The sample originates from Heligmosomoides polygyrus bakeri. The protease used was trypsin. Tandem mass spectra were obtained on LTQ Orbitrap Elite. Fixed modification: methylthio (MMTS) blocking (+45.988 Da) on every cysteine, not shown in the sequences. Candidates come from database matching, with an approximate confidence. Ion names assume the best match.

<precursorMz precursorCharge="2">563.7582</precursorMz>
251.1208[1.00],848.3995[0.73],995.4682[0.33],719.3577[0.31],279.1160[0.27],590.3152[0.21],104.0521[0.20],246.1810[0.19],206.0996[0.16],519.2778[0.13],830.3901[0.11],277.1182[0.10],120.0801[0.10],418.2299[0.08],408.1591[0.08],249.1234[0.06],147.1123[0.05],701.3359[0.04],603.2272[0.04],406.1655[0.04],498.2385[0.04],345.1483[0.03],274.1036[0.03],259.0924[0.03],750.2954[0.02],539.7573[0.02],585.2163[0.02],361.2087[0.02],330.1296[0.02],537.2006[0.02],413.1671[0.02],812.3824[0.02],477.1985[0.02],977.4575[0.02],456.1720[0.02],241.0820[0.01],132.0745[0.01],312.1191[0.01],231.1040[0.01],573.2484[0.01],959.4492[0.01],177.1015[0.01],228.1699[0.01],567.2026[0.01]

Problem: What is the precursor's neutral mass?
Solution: 1125.502 Da, found by subtracting 1.00728 from the m/z and multiplying the difference by 2.

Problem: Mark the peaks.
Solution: 251.12: a2; 848.40: y8; 995.47: y9; 719.36: y7; 279.12: b2; 590.32: y6; 104.05: imm. M; 246.18: y2; 519.28: y5; 830.39: y8-H2O; 277.12: internal FE; 120.08: imm. F; 418.23: y4; 408.16: b3; 249.12: internal FE-CO; 147.11: y1; 498.24: y9^2; 274.10: internal TGD; 259.09: internal EE; 361.21: y3; 330.13: internal EEA; 537.20: b4; 477.20: internal FEEA; 977.46: y9-H2O; 241.08: internal EE-H2O; 312.12: internal EEA-H2O; 228.17: y2-H2O

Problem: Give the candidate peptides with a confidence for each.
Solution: {"MFEEATGDVK": "99%"}

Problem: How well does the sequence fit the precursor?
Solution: Theory gives m/z 563.7579; the error is then +0.6 ppm.

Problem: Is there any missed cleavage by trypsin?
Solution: None present.